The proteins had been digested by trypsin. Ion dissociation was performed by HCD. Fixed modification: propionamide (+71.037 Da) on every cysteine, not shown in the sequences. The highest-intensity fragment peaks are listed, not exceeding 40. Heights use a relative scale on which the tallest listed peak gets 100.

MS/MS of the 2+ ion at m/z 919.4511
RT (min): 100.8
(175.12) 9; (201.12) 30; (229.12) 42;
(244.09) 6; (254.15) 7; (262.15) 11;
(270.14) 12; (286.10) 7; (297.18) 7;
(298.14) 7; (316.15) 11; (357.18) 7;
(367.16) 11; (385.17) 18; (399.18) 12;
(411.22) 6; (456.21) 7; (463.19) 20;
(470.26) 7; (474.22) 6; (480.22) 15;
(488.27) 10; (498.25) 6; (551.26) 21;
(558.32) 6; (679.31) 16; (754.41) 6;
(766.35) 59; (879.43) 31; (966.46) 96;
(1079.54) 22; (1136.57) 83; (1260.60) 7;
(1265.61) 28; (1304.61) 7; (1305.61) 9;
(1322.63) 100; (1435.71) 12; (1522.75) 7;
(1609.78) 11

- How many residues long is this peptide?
  17 amino acid residues.

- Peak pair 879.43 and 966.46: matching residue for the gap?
  The observed gap, 87.03, agrees with the residue mass of serine (S), 87.03.

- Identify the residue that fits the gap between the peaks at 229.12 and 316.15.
  Peak-to-peak difference 87.03; matches serine (S), residue mass 87.03.

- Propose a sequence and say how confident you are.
  VESSLGEGLSLSQAW(diox)SR
Certainty: 90%

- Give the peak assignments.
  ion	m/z
y1	175.12
a2	201.12
b2	229.12
int(GEG)	244.09
y2	262.15
b3-H2O	298.14
b3	316.15
int(LGEG)	357.18
b4-H2O	385.17
y3-NH3	463.19
y3	480.22
b5-H2O	498.25
y4	551.26
y5	679.31
y6	766.35
y7	879.43
y8	966.46
y9	1079.54
y10	1136.57
y11	1265.61
y12-H2O	1304.61
y12-NH3	1305.61
y12	1322.63
y13	1435.71
y14	1522.75
y15	1609.78

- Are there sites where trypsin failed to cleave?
  None were missed.